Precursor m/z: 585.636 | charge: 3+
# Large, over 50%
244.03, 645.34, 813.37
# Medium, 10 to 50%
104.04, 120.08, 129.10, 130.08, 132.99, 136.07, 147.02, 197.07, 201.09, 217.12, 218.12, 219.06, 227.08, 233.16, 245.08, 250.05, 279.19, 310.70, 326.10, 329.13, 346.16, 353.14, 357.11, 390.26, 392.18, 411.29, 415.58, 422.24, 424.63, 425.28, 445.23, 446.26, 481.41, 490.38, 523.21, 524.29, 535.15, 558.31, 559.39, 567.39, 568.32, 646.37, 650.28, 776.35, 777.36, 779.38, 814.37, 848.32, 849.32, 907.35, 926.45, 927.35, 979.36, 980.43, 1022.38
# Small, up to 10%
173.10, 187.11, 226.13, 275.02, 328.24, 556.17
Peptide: GIHNTPLDMMSIVQAK 99%
Chemical formula: C75H127N21O23S2
Calculated mass: 1753.8855 Da
Matched intensity: 52%
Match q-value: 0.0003
Protein match: Nebulin (NEB, P20929)
Organism: Homo sapiens
Observed mass: 1753.886 Da
Residues the ladder does not order: G1-N4
Matched peaks: [(645.34, "y6"), (848.32, "b8"), (445.23, "y4"), (776.35, "y7"), (979.36, "b9"), (646.37, "y6 13C"), (558.31, "y5"), (523.21, "b5"), (104.04, "imm(M)"), (310.70, "b6 2+"), (424.63, "b8 2+"), (422.24, "b4"), (147.02, "y1"), (346.16, "y3"), (777.36, "y7 13C"), (490.38, "b9 2+"), (907.35, "y8"), (980.43, "b9 13C"), (129.10, "y1-H2O"), (329.13, "y3-NH3"), (559.39, "y5 13C"), (446.26, "y4 13C"), (1022.38, "y9"), (218.12, "y2"), (524.29, "b5 13C"), (201.09, "y2-NH3"), (556.17, "b10 2+")]

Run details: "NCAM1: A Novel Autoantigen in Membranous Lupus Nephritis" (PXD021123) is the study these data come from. The biological material was derived from Homo sapiens. The sample: material: frozen kidney biopsy tissue; extract: IgG co-immunoprecipitation (protein G beads). Protease for the digest: trypsin. The spectra were recorded on Orbitrap Fusion Lumos. The fragment scans are low resolution (about ±0.5 m/z).